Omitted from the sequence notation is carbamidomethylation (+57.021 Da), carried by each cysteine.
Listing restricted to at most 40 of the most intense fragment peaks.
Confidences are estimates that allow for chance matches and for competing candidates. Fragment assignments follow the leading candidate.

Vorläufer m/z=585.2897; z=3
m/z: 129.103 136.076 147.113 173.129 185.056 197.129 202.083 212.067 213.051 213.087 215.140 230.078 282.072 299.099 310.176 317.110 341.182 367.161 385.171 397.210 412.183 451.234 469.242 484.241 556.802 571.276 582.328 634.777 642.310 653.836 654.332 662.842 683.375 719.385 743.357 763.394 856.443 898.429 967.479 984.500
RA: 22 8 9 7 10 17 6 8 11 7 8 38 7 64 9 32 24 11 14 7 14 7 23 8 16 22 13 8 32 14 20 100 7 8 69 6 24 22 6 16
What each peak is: 129.103 = y1-H2O+, 136.076 = immonium Y, 147.113 = y1+, 197.129 = IT-H2O internal, 202.083 = a2+, 212.067 = b2-H2O+, 213.051 = b2-NH3+, 213.087 = PD internal, 215.140 = IT internal, 230.078 = b2+, 299.099 = b3-H2O+, 310.176 = y2+, 317.110 = b3+, 341.182 = PDK internal, 397.210 = y3+, 412.183 = b4-H2O+, 469.242 = PDKQ internal, 484.241 = y4+, 556.802 = y10++, 571.276 = y5+, 582.328 = PDKQI internal, 642.310 = y6+, 653.836 = y12-H2O++, 654.332 = y12-NH3++, 662.842 = y12++, 683.375 = PDKQIT internal, 719.385 = y13++, 743.357 = y7+, 856.443 = y8+, 898.429 = b8+, 967.479 = y9-NH3+, 984.500 = y9+
Peptide call: N[Deamidated]NSIPDKQITASSSYK (70%) / NN[Deamidated]SIPDKQITASSSYK (30%)
These differ only in where the modification sits.
Protein's organism: Homo sapiens
Observed mass: 1752.847 Da

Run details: Sample source (organism): Homo sapiens. Protein cleavage by trypsin. The spectra were recorded with HCD fragmentation.